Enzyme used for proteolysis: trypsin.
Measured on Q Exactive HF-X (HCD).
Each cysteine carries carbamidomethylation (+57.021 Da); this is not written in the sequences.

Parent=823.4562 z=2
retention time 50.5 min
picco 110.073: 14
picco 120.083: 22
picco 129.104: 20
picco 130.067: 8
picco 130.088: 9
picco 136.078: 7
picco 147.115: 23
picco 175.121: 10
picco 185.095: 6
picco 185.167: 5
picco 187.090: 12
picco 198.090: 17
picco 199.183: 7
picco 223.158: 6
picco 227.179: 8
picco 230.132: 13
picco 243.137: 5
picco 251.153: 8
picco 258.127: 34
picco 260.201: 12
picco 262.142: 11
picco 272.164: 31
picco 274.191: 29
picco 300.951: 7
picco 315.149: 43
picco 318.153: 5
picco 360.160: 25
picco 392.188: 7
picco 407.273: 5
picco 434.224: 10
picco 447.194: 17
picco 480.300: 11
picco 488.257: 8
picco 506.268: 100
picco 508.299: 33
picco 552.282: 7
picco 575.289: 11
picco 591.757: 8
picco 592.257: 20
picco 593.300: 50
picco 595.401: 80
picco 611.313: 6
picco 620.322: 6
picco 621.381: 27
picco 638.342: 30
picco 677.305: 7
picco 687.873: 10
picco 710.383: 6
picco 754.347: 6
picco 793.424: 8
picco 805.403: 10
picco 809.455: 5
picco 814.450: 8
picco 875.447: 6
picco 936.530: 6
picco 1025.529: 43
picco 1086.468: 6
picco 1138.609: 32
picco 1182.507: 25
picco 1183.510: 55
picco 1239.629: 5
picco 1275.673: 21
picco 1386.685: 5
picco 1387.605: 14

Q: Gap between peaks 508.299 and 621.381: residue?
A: The gap equals 113.082 and corresponds to leucine or isoleucine (L/I), which has a residue mass of 113.084.

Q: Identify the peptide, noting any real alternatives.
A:
1. TGLVHISEVSDTFIK | 0.99

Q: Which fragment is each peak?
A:
* 1025.529 = y9
* 508.299 = b5
* 1138.609 = y10
* 272.164 = b3
* 638.342 = y11²⁺
* 621.381 = b6
* 147.115 = y1
* 120.083 = Imm-F
* 1275.673 = y11
* 129.104 = y1-H2O
* 110.073 = Imm-H
* 260.201 = y2
* 480.300 = a5
* 687.873 = y12²⁺
* 130.088 = y1-NH3
* 814.450 = parent-H2O²⁺
* 620.322 = b12²⁺
* 710.383 = y6
* 611.313 = b12-H2O²⁺
* 936.530 = b9
* 809.455 = y7
* 407.273 = y3
* 1239.629 = b12

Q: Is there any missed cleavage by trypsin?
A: None present.